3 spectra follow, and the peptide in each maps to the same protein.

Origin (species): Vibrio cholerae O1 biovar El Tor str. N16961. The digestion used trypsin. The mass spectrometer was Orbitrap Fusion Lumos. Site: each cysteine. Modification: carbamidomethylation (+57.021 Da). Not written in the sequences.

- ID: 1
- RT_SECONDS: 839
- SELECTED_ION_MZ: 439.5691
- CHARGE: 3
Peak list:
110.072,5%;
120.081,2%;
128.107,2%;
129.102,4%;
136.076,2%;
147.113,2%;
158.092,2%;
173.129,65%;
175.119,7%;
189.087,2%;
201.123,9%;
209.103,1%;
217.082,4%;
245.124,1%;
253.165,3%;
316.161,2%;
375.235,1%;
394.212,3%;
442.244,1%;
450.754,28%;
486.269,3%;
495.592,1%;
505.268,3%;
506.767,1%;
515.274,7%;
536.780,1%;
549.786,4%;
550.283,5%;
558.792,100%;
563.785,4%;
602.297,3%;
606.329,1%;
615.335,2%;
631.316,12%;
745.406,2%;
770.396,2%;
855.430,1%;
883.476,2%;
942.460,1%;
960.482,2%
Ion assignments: y1 +R at 175.12 | y6 at 631.32 | y6²⁺ at 316.16 | y7²⁺ +R at 394.21 | y8²⁺ +L at 450.75 | y9²⁺ +E at 515.27 | y10²⁺ +S at 558.79 | y11²⁺ +L at 615.34 | b2 +SL at 201.12 | y1-NH3 at 158.09 | y2-NH3 at 245.12 | y7-NH3 at 770.40 | y8-NH3 at 883.48 | y8-NH3²⁺ at 442.24 | y9-NH3²⁺ at 506.77 | y10-H2O²⁺ at 549.79 | y10-NH3²⁺ at 550.28 | y11-H2O²⁺ at 606.33 | a2 at 173.13 | int(TS) at 189.09 | int(SE) at 217.08 | int(SELR) at 486.27
Best hit: SLSELRPNGTSR
Estimated probability: 99%

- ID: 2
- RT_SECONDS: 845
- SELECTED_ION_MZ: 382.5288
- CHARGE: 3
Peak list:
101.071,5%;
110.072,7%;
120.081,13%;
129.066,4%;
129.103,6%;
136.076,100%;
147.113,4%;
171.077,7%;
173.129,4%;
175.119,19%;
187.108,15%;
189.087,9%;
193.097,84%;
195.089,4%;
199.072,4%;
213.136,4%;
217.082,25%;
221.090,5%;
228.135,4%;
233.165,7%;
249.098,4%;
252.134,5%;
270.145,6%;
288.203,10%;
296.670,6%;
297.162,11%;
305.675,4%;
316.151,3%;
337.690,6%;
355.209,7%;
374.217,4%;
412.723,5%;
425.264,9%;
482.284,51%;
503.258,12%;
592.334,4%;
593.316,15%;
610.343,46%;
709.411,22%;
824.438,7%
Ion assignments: y1 +R at 175.12 | y2 +L at 288.20 | y3 +H at 425.26 | y3²⁺ at 213.14 | y4 +G at 482.28 | y5 +Q at 610.34 | y5²⁺ at 305.68 | y6 +V at 709.41 | y6²⁺ at 355.21 | y7 +D at 824.44 | y7²⁺ at 412.72 | b2 +GY at 221.09 | y5-NH3 at 593.32 | y5-NH3²⁺ at 297.16 | a2 at 193.10 | int(TD-CO) at 189.09 | int(GH) at 195.09 | int(TD-H2O) at 199.07 | int(TD) at 217.08 | int(VQ) at 228.14 | int(TDV) at 316.15 | imm. Q at 101.07 | imm. H at 110.07 | imm. Y at 136.08
Best hit: GYTDVQGHLR
Estimated probability: 99%

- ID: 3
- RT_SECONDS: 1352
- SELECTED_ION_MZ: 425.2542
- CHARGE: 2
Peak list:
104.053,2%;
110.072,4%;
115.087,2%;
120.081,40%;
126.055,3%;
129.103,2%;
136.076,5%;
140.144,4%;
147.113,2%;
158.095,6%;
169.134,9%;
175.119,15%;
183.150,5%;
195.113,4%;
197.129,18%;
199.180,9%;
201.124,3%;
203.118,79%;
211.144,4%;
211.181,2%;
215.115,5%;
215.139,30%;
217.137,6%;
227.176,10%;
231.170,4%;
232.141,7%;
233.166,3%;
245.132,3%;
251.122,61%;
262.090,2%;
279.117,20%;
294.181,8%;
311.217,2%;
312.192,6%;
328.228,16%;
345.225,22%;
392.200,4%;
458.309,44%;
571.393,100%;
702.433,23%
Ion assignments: y1 +R at 175.12 | y2 +G at 232.14 | y3 +I at 345.23 | y4 +L at 458.31 | y5 +L at 571.39 | y6 +M at 702.43 | b2 +FM at 279.12 | b3 +L at 392.20 | y1-NH3 at 158.10 | y2-NH3 at 215.12 | a2 at 251.12 | int(LL-CO) at 199.18 | int(ML-CO) at 217.14 | int(LL) at 227.18 | int(ML) at 245.13 | imm. M at 104.05 | imm. F at 120.08
Best hit: FMLLIGR
Estimated probability: 99%

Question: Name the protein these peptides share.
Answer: Transcriptional regulator, TetR family (VC_1741, Q9KRA1).

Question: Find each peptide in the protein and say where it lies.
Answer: SLSELRPNGTSR (113-124), FMLLIGR (125-131), GYTDVQGHLR (132-141).

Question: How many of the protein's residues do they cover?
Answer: 29 of 224 residues; coverage 13%.